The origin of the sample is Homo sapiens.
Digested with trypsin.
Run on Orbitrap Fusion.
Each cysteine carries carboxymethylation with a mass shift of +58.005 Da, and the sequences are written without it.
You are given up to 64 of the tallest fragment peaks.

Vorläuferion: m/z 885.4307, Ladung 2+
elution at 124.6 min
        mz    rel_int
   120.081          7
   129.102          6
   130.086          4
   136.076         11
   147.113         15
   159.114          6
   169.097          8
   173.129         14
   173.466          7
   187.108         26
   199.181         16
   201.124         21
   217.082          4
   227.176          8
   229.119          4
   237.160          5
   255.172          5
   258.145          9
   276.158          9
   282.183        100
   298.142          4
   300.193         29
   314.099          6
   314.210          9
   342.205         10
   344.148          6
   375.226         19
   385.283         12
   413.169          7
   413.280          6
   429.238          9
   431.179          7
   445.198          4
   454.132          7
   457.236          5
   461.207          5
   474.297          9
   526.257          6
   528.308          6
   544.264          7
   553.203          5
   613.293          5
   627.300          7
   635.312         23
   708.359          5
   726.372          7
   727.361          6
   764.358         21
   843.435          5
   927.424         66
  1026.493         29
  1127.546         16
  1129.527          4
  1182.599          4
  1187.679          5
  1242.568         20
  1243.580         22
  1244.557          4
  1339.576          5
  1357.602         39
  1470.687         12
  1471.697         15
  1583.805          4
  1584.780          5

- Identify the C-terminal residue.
  K, lysine.

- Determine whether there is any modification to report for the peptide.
  No modification to report.

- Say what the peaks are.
  129.10 y1-H2O, 130.09 y1-NH3, 136.08 Imm-Y, 147.11 y1, 159.11 a2, 169.10 b2-H2O, 173.13 internal SL-CO, 187.11 b2, 199.18 internal LL-CO, 201.12 internal SL, 217.08 internal DT, 227.18 internal LL, 229.12 internal LD, 258.15 y2-H2O, 276.16 y2, 282.18 b3-H2O, 300.19 b3, 314.21 internal SLL, 342.21 internal LLD, 344.15 internal LDD, 375.23 y3, 385.28 a4, 413.28 b4, 429.24 internal SLLD, 431.18 internal DDTV, 445.20 internal LDDT, 454.13 internal YEC, 457.24 internal LLDD, 474.30 y4, 528.31 b5, 553.20 internal VYEC, 635.31 y5, 726.37 b7-H2O, 764.36 y6, 927.42 y7, 1026.49 y8, 1127.55 y9, 1242.57 y10, 1243.58 y10 iso1, 1339.58 y11-H2O, 1357.60 y11, 1470.69 y12, 1471.70 y12 iso1

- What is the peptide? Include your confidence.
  {"VSLLDDTVYECVVEK": "confident"}